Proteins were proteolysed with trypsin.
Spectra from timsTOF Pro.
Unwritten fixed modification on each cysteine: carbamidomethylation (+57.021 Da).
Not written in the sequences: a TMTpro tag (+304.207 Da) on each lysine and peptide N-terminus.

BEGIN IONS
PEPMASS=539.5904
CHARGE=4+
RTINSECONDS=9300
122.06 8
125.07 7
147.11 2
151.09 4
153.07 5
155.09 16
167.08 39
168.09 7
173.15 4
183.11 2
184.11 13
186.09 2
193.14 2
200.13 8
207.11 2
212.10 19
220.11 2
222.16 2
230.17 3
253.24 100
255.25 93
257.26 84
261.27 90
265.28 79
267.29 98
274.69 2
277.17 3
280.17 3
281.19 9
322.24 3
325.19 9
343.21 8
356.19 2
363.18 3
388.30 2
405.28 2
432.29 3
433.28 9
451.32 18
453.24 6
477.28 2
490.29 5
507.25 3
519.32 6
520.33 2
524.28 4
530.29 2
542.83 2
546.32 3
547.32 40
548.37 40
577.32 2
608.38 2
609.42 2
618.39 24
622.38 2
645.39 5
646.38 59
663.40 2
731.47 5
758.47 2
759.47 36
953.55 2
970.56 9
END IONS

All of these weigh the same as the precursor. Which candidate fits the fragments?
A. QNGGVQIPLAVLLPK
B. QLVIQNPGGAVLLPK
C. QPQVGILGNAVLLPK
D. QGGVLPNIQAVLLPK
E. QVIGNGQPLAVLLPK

D, that is, QGGVLPNIQAVLLPK. In terms of matched b and y ions, the counts are 5 for A, 4 for B, 4 for C, 9 for D and 4 for E.

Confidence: secure
Explained peaks: 451.32 = y1+ | 548.37 = y2+ | 274.69 = y2++ | 433.28 = b1+ | 490.29 = b2+ | 547.32 = b3+ | 646.38 = b4+ | 759.47 = b5+ | 970.56 = b7+ | 530.29 = b3-NH3+ | 953.55 = b7-NH3+ | 405.28 = a1+ | 519.32 = a3+ | 618.39 = a4+ | 731.47 = a5+ | 325.19 = internal LPN | 356.19 = internal NIQ | 453.24 = internal PNIQ | 524.28 = internal PNIQA